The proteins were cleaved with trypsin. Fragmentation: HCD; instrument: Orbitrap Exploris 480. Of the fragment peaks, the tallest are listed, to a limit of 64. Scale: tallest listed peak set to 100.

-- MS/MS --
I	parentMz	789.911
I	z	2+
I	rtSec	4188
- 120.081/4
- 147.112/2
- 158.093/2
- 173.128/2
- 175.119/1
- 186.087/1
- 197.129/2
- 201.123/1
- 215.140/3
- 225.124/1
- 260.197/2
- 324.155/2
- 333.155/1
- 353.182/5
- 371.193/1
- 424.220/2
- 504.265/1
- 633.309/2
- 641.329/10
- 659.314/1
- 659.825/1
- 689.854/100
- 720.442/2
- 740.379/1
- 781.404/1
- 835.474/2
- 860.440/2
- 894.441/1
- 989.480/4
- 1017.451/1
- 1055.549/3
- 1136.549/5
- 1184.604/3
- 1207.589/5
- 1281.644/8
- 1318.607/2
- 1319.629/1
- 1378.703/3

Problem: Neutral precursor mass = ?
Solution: 1577.807 Da; that is (m/z − 1.00728) times 2.

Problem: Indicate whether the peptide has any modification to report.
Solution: No, none.

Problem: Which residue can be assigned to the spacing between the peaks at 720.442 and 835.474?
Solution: The two peaks differ by 115.032; this matches aspartate (D), residue mass 115.027.

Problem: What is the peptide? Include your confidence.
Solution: VTPPEGYDVVTVFR
Reliability: firm

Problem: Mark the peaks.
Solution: Imm-F = 120.081, y1-NH3 = 158.093, a2 = 173.128, y1 = 175.119, b2 = 201.123, internal-PPE = 324.155, y11^2 = 641.329, y12^2 = 689.854, y6 = 720.442, y13^2 = 740.379, precursor-NH3^2 = 781.404, y7 = 835.474, y9 = 1055.549, y10 = 1184.604, y11 = 1281.644, y12 = 1378.703
Probable second peptide in the scan: ELQAFENIEDEIK, charge 2, m/z 789.39; its peaks: y1 = 147.112, y2 = 260.197, b3 = 371.193, y4 = 504.265, y5 = 633.309, y7 = 860.440, y8 = 989.480, y9 = 1136.549, y10 = 1207.589